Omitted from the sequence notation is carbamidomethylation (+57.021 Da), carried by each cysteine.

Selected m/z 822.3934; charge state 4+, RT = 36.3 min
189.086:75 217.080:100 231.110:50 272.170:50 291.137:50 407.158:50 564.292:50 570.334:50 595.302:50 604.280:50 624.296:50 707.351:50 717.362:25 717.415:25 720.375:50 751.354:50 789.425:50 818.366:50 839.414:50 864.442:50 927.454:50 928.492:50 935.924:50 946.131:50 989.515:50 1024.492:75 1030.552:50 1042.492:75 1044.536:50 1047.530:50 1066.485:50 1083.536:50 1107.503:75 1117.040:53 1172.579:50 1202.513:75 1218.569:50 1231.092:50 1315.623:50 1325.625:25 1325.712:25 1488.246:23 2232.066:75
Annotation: {"564.292": "y5", "927.454": "y8 +SYI", "1042.492": "y9 +D", "1202.513": "y10 +C", "1315.623": "y11 +L", "751.354": "y12(2+) +W", "2232.066": "y18", "946.131": "y23(3+)", "217.080": "b2 +SE", "1024.492": "y9-18", "1107.503": "y18-18(2+)", "189.086": "a2"}
Putative peptide: SESFTYLNLPFKDDKWLCDSYINAFGR
Probability: 90%
Modified residues: only the fixed ones; Monoisotopic mass: 3285.5441 Da; Mass error: +0.1 ppm; Intensity explained: 36%; Backbone bonds with an ion: 9 of 26; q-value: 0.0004; Observed mass: 3285.544 Da; Stretches of unproven order: S1-E2, S3-F4, T5-L9, P10-K15, S20-I22, N23-R27

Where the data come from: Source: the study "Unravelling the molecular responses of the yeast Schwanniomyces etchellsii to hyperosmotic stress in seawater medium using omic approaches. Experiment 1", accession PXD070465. Sample conditions: organism: Schwanniomyces etchellsii; strain: CECT 11406; material: yeast cells. Digestion of the proteins employed trypsin. Spectrometer: TripleTOF 6600+.